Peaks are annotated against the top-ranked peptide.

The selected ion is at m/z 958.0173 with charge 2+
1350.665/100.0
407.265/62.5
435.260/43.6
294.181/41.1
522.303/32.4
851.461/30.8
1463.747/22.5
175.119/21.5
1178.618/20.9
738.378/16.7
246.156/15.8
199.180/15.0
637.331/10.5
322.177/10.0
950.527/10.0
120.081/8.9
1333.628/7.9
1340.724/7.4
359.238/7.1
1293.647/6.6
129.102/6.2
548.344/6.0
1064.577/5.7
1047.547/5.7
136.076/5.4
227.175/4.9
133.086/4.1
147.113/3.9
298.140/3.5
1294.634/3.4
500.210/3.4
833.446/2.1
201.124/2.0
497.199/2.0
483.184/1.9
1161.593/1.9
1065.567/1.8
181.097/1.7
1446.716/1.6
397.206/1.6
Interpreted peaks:
1350.665,y12
435.260,b4-NH3
522.303,y4
851.461,b8
1463.747,y13
175.119,y1
1178.618,y10
738.378,y6
246.156,y2
199.180,internal LL-CO
637.331,y5
322.177,b3-NH3
950.527,y8
1333.628,y12-NH3
359.238,y3
1293.647,y11
548.344,b5-NH3
1064.577,b10
1047.547,b10-NH3
136.076,imm(Y)
227.175,internal LL
833.446,b8-H2O
1161.593,y10-NH3
1446.716,y13-NH3
Putative peptide: QPLLLGDNNVLTDYLAR
Reliability: 99%
Modified residues: none | Precursor error: -0.5 ppm | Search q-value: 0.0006 | Neutral mass: 1914.020 Da | Order not fixed by the main ion series: Q1-L4

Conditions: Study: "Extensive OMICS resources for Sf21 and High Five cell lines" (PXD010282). The study's record names Spodoptera frugiperda and Trichoplusia ni. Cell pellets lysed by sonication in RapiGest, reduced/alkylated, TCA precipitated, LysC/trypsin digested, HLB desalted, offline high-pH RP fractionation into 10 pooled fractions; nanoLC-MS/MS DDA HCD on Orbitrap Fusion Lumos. The sample: strain: Sf21; material: cells; extract: tryptic peptides, high pH reversed-phase prefractionated; method: MaxQuant Andromeda peak list, HCD FTMS. Protease: trypsin. Charge deconvolution was applied to those fragments whose charge was readable.